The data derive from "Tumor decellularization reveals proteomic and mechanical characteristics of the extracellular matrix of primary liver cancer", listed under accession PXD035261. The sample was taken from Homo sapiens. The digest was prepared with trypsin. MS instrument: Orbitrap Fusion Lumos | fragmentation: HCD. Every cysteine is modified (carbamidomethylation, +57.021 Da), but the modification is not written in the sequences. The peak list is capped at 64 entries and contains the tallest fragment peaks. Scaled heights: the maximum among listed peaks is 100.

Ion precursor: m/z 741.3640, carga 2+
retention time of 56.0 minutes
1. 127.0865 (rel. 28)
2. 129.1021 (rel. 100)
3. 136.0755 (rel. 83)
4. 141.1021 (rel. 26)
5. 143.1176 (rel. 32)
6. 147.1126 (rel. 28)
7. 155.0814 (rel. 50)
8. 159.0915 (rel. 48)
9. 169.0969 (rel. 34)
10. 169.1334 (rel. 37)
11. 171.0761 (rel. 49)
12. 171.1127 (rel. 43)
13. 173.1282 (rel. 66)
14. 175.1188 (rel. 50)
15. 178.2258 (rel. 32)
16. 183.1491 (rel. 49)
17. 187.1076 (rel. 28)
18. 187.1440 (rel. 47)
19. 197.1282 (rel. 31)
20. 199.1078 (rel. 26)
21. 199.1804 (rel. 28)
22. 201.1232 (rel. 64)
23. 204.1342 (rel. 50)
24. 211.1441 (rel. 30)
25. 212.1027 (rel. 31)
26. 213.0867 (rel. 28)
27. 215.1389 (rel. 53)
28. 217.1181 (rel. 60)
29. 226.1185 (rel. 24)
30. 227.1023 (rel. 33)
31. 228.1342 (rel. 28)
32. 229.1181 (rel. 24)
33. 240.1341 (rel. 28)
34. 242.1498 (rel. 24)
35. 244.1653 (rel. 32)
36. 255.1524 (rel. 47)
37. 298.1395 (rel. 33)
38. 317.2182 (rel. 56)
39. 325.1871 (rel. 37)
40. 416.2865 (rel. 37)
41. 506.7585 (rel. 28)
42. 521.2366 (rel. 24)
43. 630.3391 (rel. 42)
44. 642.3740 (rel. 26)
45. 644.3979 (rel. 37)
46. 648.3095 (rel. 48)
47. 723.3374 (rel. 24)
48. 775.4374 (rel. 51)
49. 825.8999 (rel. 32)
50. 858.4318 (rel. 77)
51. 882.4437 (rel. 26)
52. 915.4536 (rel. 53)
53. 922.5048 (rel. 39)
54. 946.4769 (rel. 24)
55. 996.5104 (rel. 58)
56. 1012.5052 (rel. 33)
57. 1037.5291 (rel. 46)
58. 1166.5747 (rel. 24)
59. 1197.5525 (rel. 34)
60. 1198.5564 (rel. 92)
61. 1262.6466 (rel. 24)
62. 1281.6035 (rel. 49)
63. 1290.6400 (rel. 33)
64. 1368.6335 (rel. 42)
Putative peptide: LSDEDFMEVVLGK
Estimated probability: 0.99
Could also be: n/a
Modifications: none
Elemental formula: C65H104N14O23S
Precursor error: +1.0 ppm
Protein: Peroxisomal multifunctional enzyme type 2 (HSD17B4, P51659)
Protein positions: 690-702
Specificity: one end was not made by the enzyme
Residues the ladder does not order: E8-V9
Identified fragments:
1. 127.0865 (rel. 28) "?"
2. 129.1021 (rel. 100) "y1-H2O"
3. 136.0755 (rel. 83) "?"
4. 141.1021 (rel. 26) "?"
5. 143.1176 (rel. 32) "?"
6. 147.1126 (rel. 28) "y1"
7. 155.0814 (rel. 50) "?"
8. 159.0915 (rel. 48) "?"
9. 169.0969 (rel. 34) "?"
10. 169.1334 (rel. 37) "?"
11. 171.0761 (rel. 49) "?"
12. 171.1127 (rel. 43) "?"
13. 173.1282 (rel. 66) "a2"
14. 175.1188 (rel. 50) "?"
15. 178.2258 (rel. 32) "?"
16. 183.1491 (rel. 49) "?"
17. 187.1076 (rel. 28) "y2-NH3"
18. 187.1440 (rel. 47) "?"
19. 197.1282 (rel. 31) "?"
20. 199.1078 (rel. 26) "?"
21. 199.1804 (rel. 28) "?"
22. 201.1232 (rel. 64) "b2"
23. 204.1342 (rel. 50) "y2"
24. 211.1441 (rel. 30) "?"
25. 212.1027 (rel. 31) "?"
26. 213.0867 (rel. 28) "?"
27. 215.1389 (rel. 53) "?"
28. 217.1181 (rel. 60) "?"
29. 226.1185 (rel. 24) "?"
30. 227.1023 (rel. 33) "?"
31. 228.1342 (rel. 28) "?"
32. 229.1181 (rel. 24) "?"
33. 240.1341 (rel. 28) "?"
34. 242.1498 (rel. 24) "?"
35. 244.1653 (rel. 32) "?"
36. 255.1524 (rel. 47) "?"
37. 298.1395 (rel. 33) "b3-H2O"
38. 317.2182 (rel. 56) "y3"
39. 325.1871 (rel. 37) "?"
40. 416.2865 (rel. 37) "y4"
41. 506.7585 (rel. 28) "?"
42. 521.2366 (rel. 24) "?"
43. 630.3391 (rel. 42) "?"
44. 642.3740 (rel. 26) "?"
45. 644.3979 (rel. 37) "y6"
46. 648.3095 (rel. 48) "?"
47. 723.3374 (rel. 24) "?"
48. 775.4374 (rel. 51) "y7"
49. 825.8999 (rel. 32) "?"
50. 858.4318 (rel. 77) "?"
51. 882.4437 (rel. 26) "?"
52. 915.4536 (rel. 53) "?"
53. 922.5048 (rel. 39) "y8"
54. 946.4769 (rel. 24) "?"
55. 996.5104 (rel. 58) "?"
56. 1012.5052 (rel. 33) "?"
57. 1037.5291 (rel. 46) "y9"
58. 1166.5747 (rel. 24) "y10"
59. 1197.5525 (rel. 34) "?"
60. 1198.5564 (rel. 92) "?"
61. 1262.6466 (rel. 24) "?"
62. 1281.6035 (rel. 49) "y11"
63. 1290.6400 (rel. 33) "?"
64. 1368.6335 (rel. 42) "y12"